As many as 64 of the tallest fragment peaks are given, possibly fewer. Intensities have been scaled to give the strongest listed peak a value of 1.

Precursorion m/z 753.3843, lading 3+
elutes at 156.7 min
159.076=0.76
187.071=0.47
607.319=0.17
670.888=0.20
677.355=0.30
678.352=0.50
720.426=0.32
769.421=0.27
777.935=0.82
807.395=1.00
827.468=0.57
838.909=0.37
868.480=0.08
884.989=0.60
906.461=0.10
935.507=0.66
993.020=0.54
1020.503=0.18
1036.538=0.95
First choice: DASDTDVDVALNRLNKLNER (confidence 90%)
Elemental formula: C92H156N30O36 | Calculated mass: 2257.1299 Da | Intensity explained: 70% | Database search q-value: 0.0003 | Source protein: Succinate dehydrogenase flavoprotein subunit (sdhA, Q88FA7) | Protein positions: 433-452 | Precursor neutral mass: 2257.131 Da | Order not fixed by the main ion series: D1-A2, A10-R20
Ions assigned: 159.076 = a2 | 187.071 = b2 | 670.888 = y11^2 | 720.426 = y12^2 | 769.421 = y13-NH3^2 | 777.935 = y13^2 | 827.468 = y14^2 | 884.989 = y15^2 | 935.507 = y16^2 | 993.020 = y17^2 | 1036.538 = y18^2

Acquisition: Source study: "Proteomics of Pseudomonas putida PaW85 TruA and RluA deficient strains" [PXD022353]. The material is from Pseudomonas putida KT2440. Sample conditions: strain: PaW85 (KT2440 isogenic); material: whole cells; genotype: wild type; medium: M9 glucose + casamino acids; time: mid-log phase. The digest was prepared with trypsin. What were the spectra measured on? LTQ Orbitrap XL.